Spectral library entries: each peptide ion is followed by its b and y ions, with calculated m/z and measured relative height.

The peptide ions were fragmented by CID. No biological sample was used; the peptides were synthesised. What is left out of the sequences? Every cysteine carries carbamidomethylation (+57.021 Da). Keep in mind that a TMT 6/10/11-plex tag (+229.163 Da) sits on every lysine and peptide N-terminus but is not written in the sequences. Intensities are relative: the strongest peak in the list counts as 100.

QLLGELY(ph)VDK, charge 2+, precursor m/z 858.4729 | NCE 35
358.229 39 b1
376.276 100 y1
471.313 43 b2
491.303 15 y2
566.778 1 y7^2
584.397 64 b3
590.371 13 y3
641.418 21 b4
679.862 2 y9^2
770.461 40 b5
833.401 20 y4
883.545 18 b6
946.485 25 y5
1126.575 12 b7
1132.549 79 y7
1225.643 14 b8
1245.633 31 y8
1340.670 95 b9
1358.717 29 y9

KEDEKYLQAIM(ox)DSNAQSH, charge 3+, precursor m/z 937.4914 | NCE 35
416.252 10 b3^2
643.279 30 y6
659.403 10 b5^2
716.471 5 b2
740.934 15 b6^2
758.306 10 y7
797.476 30 b7^2
831.498 45 b3
861.506 50 b8^2
897.024 35 b9^2
905.342 100 y8
925.967 15 y14^2
953.566 45 b10^2
960.540 5 b4
990.488 20 y15^2
1027.084 5 b11^2
1048.002 5 y16^2
1084.597 80 b12^2
1089.463 10 y10
1128.113 5 b13^2
1185.135 10 b14^2
1220.653 35 b15^2
1284.683 55 b16^2
1328.199 30 b17^2

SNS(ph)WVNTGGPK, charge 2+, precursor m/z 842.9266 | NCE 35
317.202 4 b1
376.276 7 y1
431.245 7 b2
473.328 21 y2
530.350 12 y3
587.371 23 y4
598.244 2 b3
627.808 3 y9^2
684.829 3 y10^2
688.419 19 y5
802.462 100 y6
883.391 16 b5
901.530 16 y7
997.434 10 b6
1087.610 48 y8
1098.482 1 b7
1155.503 3 b8
1212.525 7 b9
1254.608 2 y9
1309.578 3 b10

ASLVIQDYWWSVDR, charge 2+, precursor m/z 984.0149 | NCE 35
301.207 5 b1
388.239 16 b2
389.214 2 y3
476.246 7 y4
501.323 28 b3
600.392 48 b4
662.326 9 y5
713.476 26 b5
841.534 16 b6
848.405 15 y6
956.561 100 b7
1011.468 92 y7
1119.625 19 b8
1126.495 16 y8
1254.554 27 y9
1305.704 15 b9
1367.638 44 y10
1466.706 22 y11
1491.783 10 b10
1578.815 2 b11
1579.790 9 y12
1666.822 19 y13
1792.911 28 b13

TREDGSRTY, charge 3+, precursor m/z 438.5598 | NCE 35
182.081 3 y1
244.163 3 b2^2
308.684 5 b3^2
331.218 3 b1
349.659 5 y6^2
366.198 100 b4^2
394.709 8 b5^2
526.262 5 y4
566.799 5 b8^2
583.283 37 y5

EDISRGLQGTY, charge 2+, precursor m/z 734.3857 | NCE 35
283.129 3 y2
359.213 17 b1
415.732 8 b5^2
444.243 6 b6^2
468.209 2 y4
474.240 95 b2
500.785 6 b7^2
555.283 1 y10^2
564.814 34 b8^2
587.324 22 b3
593.325 17 b9^2
638.314 2 y6
643.849 60 b10^2
674.356 11 b4
794.416 5 y7
830.457 11 b5
881.448 16 y8
887.478 2 b6
994.532 100 y9
1000.562 8 b7
1109.559 23 y10
1128.621 6 b8
1185.642 2 b9
1286.690 1 b10

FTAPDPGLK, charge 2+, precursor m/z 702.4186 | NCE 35
376.276 4 y1
377.239 4 b1
478.286 6 b2
489.360 2 y2
546.381 1 y3
549.323 14 b3
643.434 100 y4
646.376 6 b4
758.461 1 y5
761.403 81 b5
855.514 12 y6
858.456 2 b6
915.477 1 b7
926.551 4 y7
1027.599 4 y8
1028.561 3 b8

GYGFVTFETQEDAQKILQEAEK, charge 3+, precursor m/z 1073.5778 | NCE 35
376.276 23 y1
450.255 4 b2
473.774 4 y6^2
505.318 11 y2
507.276 7 b3
530.316 4 y7^2
576.355 19 y3
654.345 13 b4
705.398 14 y4
708.945 5 y8^2
753.413 22 b5
772.974 8 y9^2
808.493 100 y10^2
833.457 17 y5
854.461 16 b6
866.006 11 y11^2
930.528 7 y12^2
946.541 24 y6
994.557 20 y13^2
1001.529 17 b7
1045.081 22 y14^2
1059.625 18 y7
1080.554 24 b15^2
1109.602 6 y15^2
1130.572 17 b8
1137.096 22 b16^2
1183.136 14 y16^2
1193.638 12 b17^2
1231.620 7 b9
1233.660 28 y17^2
1257.668 22 b18^2
1283.194 10 y18^2
1322.189 33 b19^2
1356.729 4 y19^2
1357.708 12 b20^2
1359.678 8 b10
1385.239 5 y20^2
1416.883 7 y8
1422.229 14 b21^2
1466.771 11 y21^2
1488.721 8 b11
1544.941 5 y9
1603.748 39 b12
1615.978 7 y10
1674.785 6 b13
1731.005 2 y11
1802.844 7 b14
1988.106 4 y13

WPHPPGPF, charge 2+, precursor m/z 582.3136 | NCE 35
263.139 4 y2
320.160 2 y3
374.211 1 b4^2
416.250 14 b1
417.213 10 y4
451.248 10 b6^2
499.774 1 b7^2
513.302 2 b2
514.266 100 y5
650.361 85 b3
651.325 24 y6
747.414 5 b4
748.378 5 y7
901.488 2 b6